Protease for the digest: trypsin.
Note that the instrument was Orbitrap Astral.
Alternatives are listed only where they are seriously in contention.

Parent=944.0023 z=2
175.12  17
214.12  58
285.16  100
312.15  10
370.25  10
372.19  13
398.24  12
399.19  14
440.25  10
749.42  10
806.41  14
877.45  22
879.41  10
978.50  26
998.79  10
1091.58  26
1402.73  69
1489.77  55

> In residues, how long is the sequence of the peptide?
A total of 18 residues.

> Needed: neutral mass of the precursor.
Taking the proton mass 1.00728 off the m/z and then multiplying by 2 gives 1885.990 Da.

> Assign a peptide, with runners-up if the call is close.
VNAISPDVITAFNAALDR (confident)

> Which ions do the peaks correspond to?
175.12 y1, 806.41 y7, 877.45 y8, 978.50 y9, 1091.58 y10, 1402.73 y13, 1489.77 y14, 214.12 b2, 285.16 b3, 398.24 b4, 370.25 a4, 312.15 internal PDV, 399.19 internal SPDV

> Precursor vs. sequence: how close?
+0.1 ppm, based on a calculated m/z of 944.0022.